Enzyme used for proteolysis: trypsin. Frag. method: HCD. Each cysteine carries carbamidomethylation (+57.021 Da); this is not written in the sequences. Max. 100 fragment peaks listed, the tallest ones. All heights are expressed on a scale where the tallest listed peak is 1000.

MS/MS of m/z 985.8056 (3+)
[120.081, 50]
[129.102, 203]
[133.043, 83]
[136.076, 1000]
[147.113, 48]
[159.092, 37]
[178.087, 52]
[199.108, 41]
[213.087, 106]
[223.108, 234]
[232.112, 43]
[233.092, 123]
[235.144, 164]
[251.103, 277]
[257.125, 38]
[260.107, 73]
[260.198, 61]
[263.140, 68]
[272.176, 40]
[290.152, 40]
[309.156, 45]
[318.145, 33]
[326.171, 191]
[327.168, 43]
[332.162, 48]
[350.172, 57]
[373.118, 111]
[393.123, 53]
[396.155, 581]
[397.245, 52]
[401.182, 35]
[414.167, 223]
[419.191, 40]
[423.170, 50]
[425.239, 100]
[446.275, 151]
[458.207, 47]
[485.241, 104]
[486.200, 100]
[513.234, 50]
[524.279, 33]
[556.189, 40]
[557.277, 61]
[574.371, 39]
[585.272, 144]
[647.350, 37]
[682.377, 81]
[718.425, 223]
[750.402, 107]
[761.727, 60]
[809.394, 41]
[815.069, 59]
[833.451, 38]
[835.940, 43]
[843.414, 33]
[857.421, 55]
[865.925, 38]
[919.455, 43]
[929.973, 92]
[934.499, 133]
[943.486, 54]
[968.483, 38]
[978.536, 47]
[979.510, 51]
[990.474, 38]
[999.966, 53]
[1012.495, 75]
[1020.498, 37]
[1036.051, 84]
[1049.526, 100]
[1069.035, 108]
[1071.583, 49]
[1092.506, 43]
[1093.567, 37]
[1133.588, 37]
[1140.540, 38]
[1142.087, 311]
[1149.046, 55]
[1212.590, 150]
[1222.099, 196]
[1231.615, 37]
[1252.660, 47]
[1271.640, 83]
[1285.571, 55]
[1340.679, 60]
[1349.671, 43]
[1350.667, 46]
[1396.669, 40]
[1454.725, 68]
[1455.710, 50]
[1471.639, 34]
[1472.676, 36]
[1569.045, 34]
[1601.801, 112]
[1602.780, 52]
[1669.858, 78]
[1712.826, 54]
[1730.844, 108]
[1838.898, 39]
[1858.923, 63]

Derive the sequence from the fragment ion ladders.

The 3+ precursor ion, m/z 985.8056, has neutral mass 2954.395 Da.

Beginning at water plus a proton (19.018), read the y ions from the C-terminus:
y1 147.113: +128.095 = K
y2 260.198: +113.085 = L/I
y3 446.275: +186.077 = W
y4 574.371: +128.096 = K
y6 718.425: +144.054 = a gap that may be G + S (this step gives no order)
y7 833.451: +115.026 = D
y8 934.499: +101.048 = T
y9 1049.526: +115.027 = D
y10 1212.590: +163.064 = Y
y11 1340.679: +128.089 = K
y12 1454.725: +114.046 = N
y13 1601.801: +147.076 = F
y14 1730.844: +129.043 = E
y15 1858.923: +128.079 = K
From the last y ion to the whole peptide (MH+): 1096.48 = unidentified residues

The b series goes from the N-terminus, and its starting value is a proton (1.007):
b2 251.103: +250.096 = a gap that may be S + Y (this step gives no order)
b3 414.167: +163.064 = Y
b4 513.234: +99.067 = V

b 513.234 plus y 1858.923 differs from the neutral mass plus two protons by 584.25 = unidentified residues

The steps fix [gap 250.096]YV[gap 584.25]KEFNKYDTD[gap 144.054]KWLK, where a mass stands for residues that they leave open. Read L as L or I.

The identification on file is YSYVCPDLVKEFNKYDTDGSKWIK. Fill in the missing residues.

YS accounts for the 250.096 gap (calc. 250.095).
C[Carbamidomethyl]PDLV accounts for the 584.25 gap (calc. 584.263).
GS accounts for the 144.054 gap (calc. 144.053).
Calculated mass 2954.416 Da; observed 2954.395 Da.

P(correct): 0.90
Peak identities:
- 147.113: y1 +K
- 260.198: y2 +I
- 446.275: y3 +W
- 574.371: y4 +K
- 718.425: y6 +GS
- 833.451: y7 +D
- 934.499: y8 +T
- 1049.526: y9 +D
- 1212.590: y10 +Y
- 1340.679: y11 +K
- 1454.725: y12 +N
- 1601.801: y13 +F
- 1730.844: y14 +E
- 865.925: y14(2+)
- 1858.923: y15 +K
- 929.973: y15(2+)
- 979.510: y16(2+) +V
- 1036.051: y17(2+) +L
- 1093.567: y18(2+) +D
- 1142.087: y19(2+) +P
- 1222.099: y20(2+) +C
- 1271.640: y21(2+) +V
- 1396.669: y23(2+) +SY
- 251.103: b2 +YS
- 414.167: b3 +Y
- 513.234: b4 +V
- 129.102: y1-H2O
- 1712.826: y14-H2O
- 857.421: y14-NH3(2+)
- 1133.588: y19-NH3(2+)
- 233.092: b2-H2O
- 396.155: b3-H2O
- 223.108: a2
- 485.241: a4
- 213.087: int PD
- 232.112: int VC-CO
- 235.144: int YV-CO
- 260.107: int VC
- 263.140: int YV
- 326.171: int PDL
- 332.162: int SYV-H2O
- 350.172: int SYV
- 373.118: int CPD
- 423.170: int YVC
- 425.239: int PDLV
- 486.200: int CPDL
- 682.377: int PDLVKE
- 120.081: imm(F)
- 133.043: imm(C(cam))
- 136.076: imm(Y)
- 159.092: imm(W)